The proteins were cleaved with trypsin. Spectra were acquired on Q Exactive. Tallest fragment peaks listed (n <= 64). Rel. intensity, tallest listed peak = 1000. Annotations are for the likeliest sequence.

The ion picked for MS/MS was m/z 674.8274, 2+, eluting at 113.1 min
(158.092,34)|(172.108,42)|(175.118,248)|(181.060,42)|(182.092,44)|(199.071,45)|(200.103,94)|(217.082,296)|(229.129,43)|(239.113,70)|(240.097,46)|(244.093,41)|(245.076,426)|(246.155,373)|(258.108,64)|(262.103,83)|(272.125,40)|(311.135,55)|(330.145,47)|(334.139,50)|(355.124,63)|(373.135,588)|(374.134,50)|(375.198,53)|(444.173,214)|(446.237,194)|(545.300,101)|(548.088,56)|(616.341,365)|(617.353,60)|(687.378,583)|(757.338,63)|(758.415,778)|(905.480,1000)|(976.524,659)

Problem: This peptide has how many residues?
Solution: Peptide length = 13 residues.

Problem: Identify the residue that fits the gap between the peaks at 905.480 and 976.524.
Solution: The spacing of 71.044 matches alanine (A), whose residue mass is 71.037.

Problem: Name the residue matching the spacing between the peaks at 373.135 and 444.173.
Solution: That is a gap of 71.038, so it matches alanine (A) (residue mass 71.037).

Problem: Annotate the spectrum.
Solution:
m/z 905.480: y9
m/z 758.415: y8
m/z 976.524: y10
m/z 373.135: b3
m/z 687.378: y7
m/z 245.076: b2
m/z 246.155: y2
m/z 616.341: y6
m/z 217.082: a2
m/z 175.118: y1
m/z 444.173: b4
m/z 446.237: y4
m/z 545.300: y5
m/z 200.103: QA internal
m/z 258.108: EQ internal
m/z 355.124: b3-H2O
m/z 375.198: y3
m/z 240.097: EQ-H2O internal
m/z 229.129: y2-NH3
m/z 172.108: QA-CO internal
m/z 272.125: AEA internal
m/z 158.092: y1-NH3

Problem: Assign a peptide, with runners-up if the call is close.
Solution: DEQAFAAAVAEAR
Conf.: 0.99

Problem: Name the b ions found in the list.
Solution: b2, b3 and b4.

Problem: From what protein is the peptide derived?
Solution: Alginate biosynthesis protein AlgA (pslB, Q9I1N7), residues 127 to 139.

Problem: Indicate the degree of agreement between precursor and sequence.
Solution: Against the calculated m/z of 674.8282, the error is -1.2 ppm.